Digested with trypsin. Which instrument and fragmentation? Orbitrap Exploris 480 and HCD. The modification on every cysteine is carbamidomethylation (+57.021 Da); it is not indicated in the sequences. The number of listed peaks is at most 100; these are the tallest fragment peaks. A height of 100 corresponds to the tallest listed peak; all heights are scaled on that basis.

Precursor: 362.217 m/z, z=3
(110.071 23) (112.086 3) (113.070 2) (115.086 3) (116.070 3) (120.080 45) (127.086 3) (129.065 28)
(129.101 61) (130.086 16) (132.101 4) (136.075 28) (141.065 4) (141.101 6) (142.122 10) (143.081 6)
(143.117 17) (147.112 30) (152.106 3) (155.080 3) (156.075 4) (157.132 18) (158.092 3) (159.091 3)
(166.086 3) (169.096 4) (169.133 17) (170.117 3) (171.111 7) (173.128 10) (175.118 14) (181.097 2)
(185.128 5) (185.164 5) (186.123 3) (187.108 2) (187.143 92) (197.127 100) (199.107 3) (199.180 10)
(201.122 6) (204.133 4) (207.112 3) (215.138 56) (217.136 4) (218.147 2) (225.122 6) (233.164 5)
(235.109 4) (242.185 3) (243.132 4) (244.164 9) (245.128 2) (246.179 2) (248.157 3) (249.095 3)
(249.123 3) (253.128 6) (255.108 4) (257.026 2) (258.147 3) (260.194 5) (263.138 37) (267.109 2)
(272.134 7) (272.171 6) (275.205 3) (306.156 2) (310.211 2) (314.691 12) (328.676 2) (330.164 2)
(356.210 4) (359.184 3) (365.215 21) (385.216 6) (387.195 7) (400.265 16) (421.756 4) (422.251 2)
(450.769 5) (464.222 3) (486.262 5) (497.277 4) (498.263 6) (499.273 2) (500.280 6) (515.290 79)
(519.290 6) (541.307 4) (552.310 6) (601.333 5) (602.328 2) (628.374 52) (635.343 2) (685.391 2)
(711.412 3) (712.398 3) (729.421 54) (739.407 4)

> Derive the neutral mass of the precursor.
The neutral mass is 1083.629 Da, from (m/z − 1.00728) × 3.

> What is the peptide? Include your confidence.
- EIITIDRPK [99%]

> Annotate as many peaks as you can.
ion	m/z
y1	147.112
y2	244.164
y3	400.265
y4	515.290
y4++	258.147
y5	628.374
y5++	314.691
y6	729.421
y6++	365.215
y7++	421.756
b2	243.132
y1-H2O	129.101
y1-NH3	130.086
y4-H2O	497.277
y4-NH3	498.263
y6-H2O	711.412
y6-NH3	712.398
b2-H2O	225.122
a2	215.138
p-H2O+++	356.210
TID internal	330.164
IDR internal	385.216
TIDR internal	486.262
Imm-R-NH3	112.086

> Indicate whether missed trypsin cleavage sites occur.
Zero.

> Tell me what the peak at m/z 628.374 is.
m/z 628.374, ion y5, the last 5 residues (IDRPK), charge 1+.

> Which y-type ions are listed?
y1, y2, y3, y4, y5, y6 and y7.

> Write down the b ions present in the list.
b2.